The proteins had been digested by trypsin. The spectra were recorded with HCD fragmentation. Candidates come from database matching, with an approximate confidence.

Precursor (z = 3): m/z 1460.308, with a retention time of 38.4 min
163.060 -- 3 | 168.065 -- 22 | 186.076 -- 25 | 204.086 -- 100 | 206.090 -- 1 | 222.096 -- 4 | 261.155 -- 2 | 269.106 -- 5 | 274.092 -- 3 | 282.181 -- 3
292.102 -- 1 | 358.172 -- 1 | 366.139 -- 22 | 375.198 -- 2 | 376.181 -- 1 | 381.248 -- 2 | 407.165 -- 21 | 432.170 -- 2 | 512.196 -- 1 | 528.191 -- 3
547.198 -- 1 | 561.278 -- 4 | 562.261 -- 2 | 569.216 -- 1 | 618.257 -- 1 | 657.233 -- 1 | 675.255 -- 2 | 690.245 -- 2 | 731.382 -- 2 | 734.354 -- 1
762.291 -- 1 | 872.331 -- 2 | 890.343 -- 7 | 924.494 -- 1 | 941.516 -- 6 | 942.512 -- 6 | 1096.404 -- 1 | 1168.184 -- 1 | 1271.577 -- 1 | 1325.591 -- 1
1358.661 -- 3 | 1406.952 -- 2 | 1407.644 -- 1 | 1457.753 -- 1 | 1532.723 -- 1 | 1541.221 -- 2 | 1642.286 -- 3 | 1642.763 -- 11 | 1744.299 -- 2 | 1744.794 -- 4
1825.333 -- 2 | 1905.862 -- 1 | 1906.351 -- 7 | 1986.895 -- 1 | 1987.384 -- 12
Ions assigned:
y3	261.155
y4	375.198
y5	561.278
y7	731.382
y9	941.516
y14	1457.753
b2	269.106
b3	432.170
b4	547.198
b5	675.255
b6	762.291
b7	890.343
y4-NH3	358.172
y9-NH3	924.494
b7-H2O	872.331
ox HexNAc-2H2O	168.065
ox HexNAc-H2O	186.076
ox HexNAc	204.086
ox HexHexNAc	366.139
ox Hex2HexNAc	528.191
Y4²⁺	1905.862
Y5²⁺	1986.895
int. PIA	282.181
int. VPIA	381.248
int. PPYYNV	734.354
y9 M+1	942.512
Candidates:
  MHYDQSQPPYYNVTAMNVPIAVWNGGK plus an N-glycan near 1298 Da; its composition is open, probability 90%